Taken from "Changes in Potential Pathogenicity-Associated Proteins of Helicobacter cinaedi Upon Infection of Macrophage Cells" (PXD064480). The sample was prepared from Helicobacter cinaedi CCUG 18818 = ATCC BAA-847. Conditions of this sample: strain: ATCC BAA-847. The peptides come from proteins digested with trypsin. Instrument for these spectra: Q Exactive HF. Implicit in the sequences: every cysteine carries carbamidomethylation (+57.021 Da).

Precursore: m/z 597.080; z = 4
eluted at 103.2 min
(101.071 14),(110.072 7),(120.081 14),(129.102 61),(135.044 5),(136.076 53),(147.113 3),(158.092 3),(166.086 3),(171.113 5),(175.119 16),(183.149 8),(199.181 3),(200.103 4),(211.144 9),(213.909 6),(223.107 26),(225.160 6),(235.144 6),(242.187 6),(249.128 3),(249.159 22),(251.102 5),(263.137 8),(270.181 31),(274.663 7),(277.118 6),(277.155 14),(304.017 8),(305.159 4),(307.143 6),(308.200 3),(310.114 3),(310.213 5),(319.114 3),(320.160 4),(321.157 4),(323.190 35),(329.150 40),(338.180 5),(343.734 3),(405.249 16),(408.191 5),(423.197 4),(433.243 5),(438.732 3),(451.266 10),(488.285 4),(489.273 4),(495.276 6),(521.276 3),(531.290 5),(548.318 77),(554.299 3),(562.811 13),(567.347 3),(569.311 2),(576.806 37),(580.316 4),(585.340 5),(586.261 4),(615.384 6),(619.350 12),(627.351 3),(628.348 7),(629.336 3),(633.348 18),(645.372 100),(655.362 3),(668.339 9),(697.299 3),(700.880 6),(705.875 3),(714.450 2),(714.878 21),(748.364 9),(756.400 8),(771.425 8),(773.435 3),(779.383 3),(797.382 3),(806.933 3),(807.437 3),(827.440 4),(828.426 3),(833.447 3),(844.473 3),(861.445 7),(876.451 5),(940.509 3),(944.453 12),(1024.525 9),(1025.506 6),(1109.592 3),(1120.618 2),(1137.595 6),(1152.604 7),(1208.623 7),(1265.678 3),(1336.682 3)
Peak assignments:
101.071 imm. Q
110.072 imm. H
136.076 imm. Y
158.092 y1-NH3
175.119 y1
183.149 int(PL-CO)
200.103 int(AQ)
211.144 int(PL)
242.187 int(LK)
249.159 a2
274.663 y4 2+
277.155 b2
308.200 b5 2+
310.114 int(N(deam)GH)
310.213 int(PLV)
321.157 y2-NH3
323.190 y5 2+
338.180 y2
405.249 b3
423.197 int(N(deam)GHI)
451.266 y3
531.290 y4-NH3
548.318 y4
576.806 b10 2+
615.384 b5
628.348 y5-NH3
633.348 b11 2+
645.372 y5
705.875 b12-H2O 2+
714.450 b6
714.878 b12 2+
756.400 y6-NH3
771.425 b13 2+
773.435 y6
806.933 b14 2+
807.437 b14 2+ iso1
827.440 y7-NH3
844.473 y7
940.509 b8-H2O
1120.618 y9
1152.604 b10
1265.678 b11
Best hit: YLKPLVEN(deam)GHIYIAQPPLYR - 98%
Intensity explained: 57%
Bond coverage: 14 of 19
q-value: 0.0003